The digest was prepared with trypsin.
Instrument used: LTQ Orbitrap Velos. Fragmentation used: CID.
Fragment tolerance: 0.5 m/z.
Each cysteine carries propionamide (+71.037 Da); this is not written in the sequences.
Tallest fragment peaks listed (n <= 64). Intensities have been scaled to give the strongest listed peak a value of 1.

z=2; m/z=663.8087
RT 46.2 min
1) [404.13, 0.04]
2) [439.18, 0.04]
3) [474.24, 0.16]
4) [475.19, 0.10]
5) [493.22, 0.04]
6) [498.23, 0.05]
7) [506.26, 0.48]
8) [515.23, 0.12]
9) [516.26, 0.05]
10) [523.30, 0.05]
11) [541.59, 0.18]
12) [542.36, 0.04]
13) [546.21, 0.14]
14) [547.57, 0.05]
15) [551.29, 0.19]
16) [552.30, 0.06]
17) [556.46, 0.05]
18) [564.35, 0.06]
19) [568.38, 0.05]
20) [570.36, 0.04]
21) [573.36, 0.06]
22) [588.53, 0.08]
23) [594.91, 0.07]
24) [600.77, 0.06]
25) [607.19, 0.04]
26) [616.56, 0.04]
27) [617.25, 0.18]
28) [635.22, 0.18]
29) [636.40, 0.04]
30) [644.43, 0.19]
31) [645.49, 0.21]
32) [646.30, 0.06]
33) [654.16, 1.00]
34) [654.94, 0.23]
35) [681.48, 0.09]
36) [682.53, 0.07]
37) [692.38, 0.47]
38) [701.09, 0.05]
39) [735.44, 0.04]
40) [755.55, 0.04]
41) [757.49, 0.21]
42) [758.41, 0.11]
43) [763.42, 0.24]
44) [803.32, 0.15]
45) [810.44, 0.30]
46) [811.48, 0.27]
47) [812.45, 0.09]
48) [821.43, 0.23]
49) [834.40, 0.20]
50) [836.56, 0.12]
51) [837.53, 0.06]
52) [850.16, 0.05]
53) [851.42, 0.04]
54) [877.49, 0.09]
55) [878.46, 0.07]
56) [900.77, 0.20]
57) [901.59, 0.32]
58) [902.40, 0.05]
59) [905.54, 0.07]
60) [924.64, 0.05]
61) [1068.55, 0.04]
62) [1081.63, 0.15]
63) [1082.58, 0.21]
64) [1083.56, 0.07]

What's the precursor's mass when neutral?
In daltons, 1325.603, from (m/z − 1.00728) × 2.

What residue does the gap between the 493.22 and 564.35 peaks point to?
Taking the difference yields 71.13, in agreement with alanine (A), residue mass 71.04.

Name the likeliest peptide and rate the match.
{"EEYAAAWPYAR": "almost certain, 99%"}

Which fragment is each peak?
506.26 y4
692.38 y5
763.42 y6
834.40 y7
905.54 y8
1068.55 y9
493.22 b4
564.35 b5
635.22 b6
821.43 b7
1081.63 b9
404.13 b3-H2O
546.21 b5-H2O
617.25 b6-H2O
803.32 b7-H2O
636.40 b6 13C